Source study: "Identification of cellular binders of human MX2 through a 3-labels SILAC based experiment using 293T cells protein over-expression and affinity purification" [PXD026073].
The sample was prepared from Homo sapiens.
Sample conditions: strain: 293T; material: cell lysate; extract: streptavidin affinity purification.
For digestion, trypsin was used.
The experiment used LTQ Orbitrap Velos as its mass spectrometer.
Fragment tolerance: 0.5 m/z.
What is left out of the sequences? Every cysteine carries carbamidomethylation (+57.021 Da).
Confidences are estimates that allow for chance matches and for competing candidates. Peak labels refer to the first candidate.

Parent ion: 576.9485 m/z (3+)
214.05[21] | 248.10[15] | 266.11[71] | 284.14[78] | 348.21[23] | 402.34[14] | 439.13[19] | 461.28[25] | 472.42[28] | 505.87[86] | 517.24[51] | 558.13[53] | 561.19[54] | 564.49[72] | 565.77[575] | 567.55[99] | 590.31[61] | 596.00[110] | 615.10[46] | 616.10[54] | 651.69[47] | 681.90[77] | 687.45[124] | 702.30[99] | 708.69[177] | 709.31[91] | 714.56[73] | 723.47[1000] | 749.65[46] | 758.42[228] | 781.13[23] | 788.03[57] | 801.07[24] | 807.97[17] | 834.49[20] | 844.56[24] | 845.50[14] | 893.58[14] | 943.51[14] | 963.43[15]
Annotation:
214.05 → b3
266.11 → y2-18
284.14 → y2
505.87 → y13^3+
558.13 → y15^3+
651.69 → y11^2+
687.45 → b8-18
708.69 → y12^2+
723.47 → b14^2+
758.42 → y13^2+
788.03 → b15^2+
834.49 → b9
963.43 → b10
Leading candidate: GGVVNAAK[+8.0142]EEHETDEK[+8.0142]
Confidence in the match: 0.99
PTMs: a heavy SILAC label on K8 and a heavy SILAC label on K16
Chemical formula: C58[13C]12H113N17[15N]4O29
Calculated mass: 1727.8297 Da
Precursor error: -3.5 ppm
Share of listed intensity explained: 53%
Taxon: Homo sapiens
Observed mass: 1727.824 Da
Residues whose order the peaks leave open: G2-V3, A6-E9, H11-D14